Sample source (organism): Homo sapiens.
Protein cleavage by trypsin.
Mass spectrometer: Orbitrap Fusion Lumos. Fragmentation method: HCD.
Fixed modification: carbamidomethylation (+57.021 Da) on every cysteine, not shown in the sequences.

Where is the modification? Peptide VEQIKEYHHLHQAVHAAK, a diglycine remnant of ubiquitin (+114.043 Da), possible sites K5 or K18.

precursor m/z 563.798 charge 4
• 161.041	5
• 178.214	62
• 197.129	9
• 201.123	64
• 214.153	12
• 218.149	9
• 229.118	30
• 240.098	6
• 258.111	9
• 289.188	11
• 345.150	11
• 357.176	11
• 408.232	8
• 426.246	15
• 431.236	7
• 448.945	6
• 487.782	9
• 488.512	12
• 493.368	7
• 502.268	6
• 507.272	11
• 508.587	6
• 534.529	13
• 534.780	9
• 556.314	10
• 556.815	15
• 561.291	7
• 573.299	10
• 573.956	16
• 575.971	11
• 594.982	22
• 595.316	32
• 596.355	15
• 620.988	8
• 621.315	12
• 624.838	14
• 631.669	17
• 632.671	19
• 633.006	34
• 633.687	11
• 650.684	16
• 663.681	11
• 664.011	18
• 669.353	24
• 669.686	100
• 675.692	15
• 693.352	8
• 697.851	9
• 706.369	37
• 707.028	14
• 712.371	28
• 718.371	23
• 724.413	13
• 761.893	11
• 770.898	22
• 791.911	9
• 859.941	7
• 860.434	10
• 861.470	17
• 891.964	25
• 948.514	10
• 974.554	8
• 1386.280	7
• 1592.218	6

Supporting ion data: y12 2+ at 706.369, y13 2+ at 770.898 and y8 at 861.470. Fit: K5, not K18. It is on K5, making the peptide VEQIK[GG]EYHHLHQAVHAAK.

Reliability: 0.99
Identified fragments: [(201.12, "a2"), (218.15, "y2"), (229.12, "b2"), (289.19, "y3"), (357.18, "b3"), (426.25, "y4"), (431.24, "y8 2+"), (487.78, "y9 2+"), (556.31, "y10 2+"), (594.98, "y14 3+"), (595.32, "y14 3+ iso1"), (596.36, "y6"), (624.84, "y11 2+"), (632.67, "y15 3+"), (633.01, "y15 3+ iso1"), (697.85, "y12-NH3 2+"), (706.37, "y12 2+"), (718.37, "y17 3+"), (724.41, "y7"), (761.89, "y13-H2O 2+"), (770.90, "y13 2+"), (861.47, "y8"), (891.96, "y14 2+"), (948.51, "y15 2+"), (974.55, "y9")]